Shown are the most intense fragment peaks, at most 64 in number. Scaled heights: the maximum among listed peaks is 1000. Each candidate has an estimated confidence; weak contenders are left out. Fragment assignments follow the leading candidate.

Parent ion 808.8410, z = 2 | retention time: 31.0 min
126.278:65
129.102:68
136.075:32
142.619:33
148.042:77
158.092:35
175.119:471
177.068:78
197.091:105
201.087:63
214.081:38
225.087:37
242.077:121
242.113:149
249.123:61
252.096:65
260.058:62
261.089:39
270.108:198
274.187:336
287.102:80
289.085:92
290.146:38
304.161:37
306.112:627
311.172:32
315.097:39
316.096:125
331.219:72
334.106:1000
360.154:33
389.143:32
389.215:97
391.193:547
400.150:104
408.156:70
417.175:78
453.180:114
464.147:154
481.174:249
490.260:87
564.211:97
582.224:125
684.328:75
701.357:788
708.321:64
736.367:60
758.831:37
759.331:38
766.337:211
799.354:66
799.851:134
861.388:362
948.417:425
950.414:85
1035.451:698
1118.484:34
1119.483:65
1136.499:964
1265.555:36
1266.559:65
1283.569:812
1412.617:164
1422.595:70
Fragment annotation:
y1 175.119
y2 304.161
y3 391.193
y4 490.260
y6 701.357
y7 861.388
y8 948.417
y9 1035.451
y10 1136.499
y11 1283.569
y12 1412.617
b2 334.106
b3 481.174
b4 582.224
y1-NH3 158.092
y6-NH3 684.328
y10-H2O 1118.484
y10-NH3 1119.483
y11-H2O 1265.555
b2-CH4SO 270.108
b2-H2O 316.096
b3-CH4SO 417.175
b4-H2O 564.211
a1 177.068
a2 306.112
a3 453.180
int(FT) 249.123
int(PNV) 311.172
Peptide call: (+57.02)-M(+15.99)EFTSSC(+57.02)PNVSER (likely, 75%); M(+15.99)E(+57.02)FTSSC(+57.02)PNVSER (long shot, 15%)
Source protein: Beta-crystallin A3 (CRYBA1, P05813)
Observed mass: 1615.667 Da

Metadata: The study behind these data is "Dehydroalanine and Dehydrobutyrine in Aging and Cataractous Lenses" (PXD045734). Source organism: Homo sapiens. The sample: material: lens fiber cells; extract: urea-insoluble fraction; lens region: outer nucleus. Digestion protease: trypsin. Fragmentation by HCD; spectra measured on Q Exactive.